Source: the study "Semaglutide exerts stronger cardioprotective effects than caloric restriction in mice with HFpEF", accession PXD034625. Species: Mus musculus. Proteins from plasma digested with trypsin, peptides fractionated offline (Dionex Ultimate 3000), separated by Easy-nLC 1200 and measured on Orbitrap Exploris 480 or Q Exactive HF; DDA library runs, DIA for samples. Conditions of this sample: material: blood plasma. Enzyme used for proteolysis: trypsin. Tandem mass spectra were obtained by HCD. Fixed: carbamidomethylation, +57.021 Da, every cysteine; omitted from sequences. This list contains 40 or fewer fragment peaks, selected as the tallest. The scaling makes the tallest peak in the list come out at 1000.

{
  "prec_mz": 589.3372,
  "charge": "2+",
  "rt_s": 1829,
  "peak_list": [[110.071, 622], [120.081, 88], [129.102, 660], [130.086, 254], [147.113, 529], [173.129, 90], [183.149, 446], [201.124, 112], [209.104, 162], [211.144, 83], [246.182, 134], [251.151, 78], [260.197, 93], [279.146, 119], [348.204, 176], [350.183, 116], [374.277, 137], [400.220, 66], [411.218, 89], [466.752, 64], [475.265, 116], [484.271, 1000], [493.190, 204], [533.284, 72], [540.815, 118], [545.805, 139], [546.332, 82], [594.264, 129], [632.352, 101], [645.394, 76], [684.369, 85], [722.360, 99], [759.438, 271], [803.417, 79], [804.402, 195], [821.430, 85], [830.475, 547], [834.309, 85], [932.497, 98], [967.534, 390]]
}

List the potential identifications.
PIHANVGDKVK, almost certain, 99%

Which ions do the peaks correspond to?
m/z 110.071: imm(H)
m/z 129.102: y1-H2O
m/z 130.086: y1-NH3
m/z 147.113: y1
m/z 183.149: a2
m/z 209.104: int(HA)
m/z 211.144: b2
m/z 246.182: y2
m/z 251.151: int(IH)
m/z 348.204: b3
m/z 374.277: y3
m/z 400.220: int(VGDK)
m/z 466.752: b9^2
m/z 475.265: y9-H2O^2
m/z 484.271: y9^2
m/z 533.284: b5
m/z 540.815: y10^2
m/z 632.352: b6
m/z 645.394: y6
m/z 759.438: y7
m/z 804.402: b8
m/z 830.475: y8
m/z 932.497: b9
m/z 967.534: y9